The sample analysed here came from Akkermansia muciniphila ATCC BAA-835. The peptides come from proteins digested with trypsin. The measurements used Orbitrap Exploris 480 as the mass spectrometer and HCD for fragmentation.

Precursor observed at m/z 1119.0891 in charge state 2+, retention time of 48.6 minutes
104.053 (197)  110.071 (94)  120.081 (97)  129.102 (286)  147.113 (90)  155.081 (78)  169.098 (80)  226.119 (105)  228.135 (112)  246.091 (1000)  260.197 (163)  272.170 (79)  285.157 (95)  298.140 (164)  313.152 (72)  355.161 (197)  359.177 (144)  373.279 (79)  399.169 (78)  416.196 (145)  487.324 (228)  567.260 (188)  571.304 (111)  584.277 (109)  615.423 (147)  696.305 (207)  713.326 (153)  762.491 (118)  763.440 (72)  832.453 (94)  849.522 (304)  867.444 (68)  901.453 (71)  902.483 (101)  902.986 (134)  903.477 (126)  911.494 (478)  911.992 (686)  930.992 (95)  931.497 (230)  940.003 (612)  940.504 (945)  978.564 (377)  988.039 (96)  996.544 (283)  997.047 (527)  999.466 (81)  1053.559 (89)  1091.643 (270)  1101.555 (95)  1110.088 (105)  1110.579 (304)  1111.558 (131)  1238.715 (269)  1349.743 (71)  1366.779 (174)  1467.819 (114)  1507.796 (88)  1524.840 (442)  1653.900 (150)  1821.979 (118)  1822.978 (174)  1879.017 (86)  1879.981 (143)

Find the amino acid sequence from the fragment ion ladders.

Precursor neutral mass is 2236.164 Da (m/z 1119.0891, charge state 2+).

y series (read from the C-terminus; start 19.018, water plus a proton):
y1 147.113: +128.095 = K
y2 260.197: +113.084 = L/I
y3 373.279: +113.082 = L/I
y4 487.324: +114.045 = N
y5 615.423: +128.099 = K
y6 762.491: +147.068 = F
y7 849.522: +87.031 = S
y8 978.564: +129.042 = E
y9 1091.643: +113.079 = L/I
y10 1238.715: +147.072 = F
y11 1366.779: +128.064 = Q
y12 1467.819: +101.040 = T
y13 1524.840: +57.021 = G
y14 1653.900: +129.060 = E
y16 1821.979: +168.079 = a gap (could be A + P, in either order)
y17 1879.017: +57.038 = G
Delta (MH+ - last y): 358.15 = a gap that this step does not resolve

b series (read from the N-terminus; start 1.007, a proton):
b2 246.091: +245.084 = a gap (could be M + N, in either order)
b3 359.177: +113.086 = L/I
b4 416.196: +57.019 = G
b6 584.277: +168.081 = a gap (could be A + P, in either order)
b7 713.326: +129.049 = E
b 999.466: +286.140 = a gap that this step does not resolve

Partial sequence: [gap 245.084]LG[gap 168.081]EGTQFLESFKNLLK. I and L are not distinguished.

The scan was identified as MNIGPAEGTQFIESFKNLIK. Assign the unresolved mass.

- MN: calculated 245.083, observed 245.084
- PA: calculated 168.090, observed 168.081
Whole peptide: calculated 2236.156 Da, measured 2236.164.

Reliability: 99%
Ions assigned:
imm M	104.053
imm F	120.081
y1-H2O	129.102
y1	147.113
GP internal	155.081
PA internal	169.098
GPA internal	226.119
NI internal	228.135
b2	246.091
y2	260.197
NIG internal	285.157
PAE internal	298.140
GPAE internal	355.161
b3	359.177
y3	373.279
b4-NH3	399.169
b4	416.196
y4	487.324
b6-NH3	567.260
b6	584.277
y5	615.423
b7-NH3	696.305
b7	713.326
y6	762.491
y7	849.522
y16-H2O++	902.483
y16-NH3++	902.986
y16++	911.494
y16++ isotope	911.992
y17-H2O++	930.992
y17-NH3++	931.497
y17++	940.003
y17++ isotope	940.504
y8	978.564
y18-NH3++	988.039
y18++	996.544
y18++ isotope	997.047
b10	999.466
y19++	1053.559
y9	1091.643
prec-H2O++	1110.088
prec-NH3++	1110.579
y10	1238.715
y11-NH3	1349.743
y11	1366.779
y12	1467.819
y13-NH3	1507.796
y13	1524.840
y14	1653.900
y16	1821.979
y16 isotope	1822.978
y17	1879.017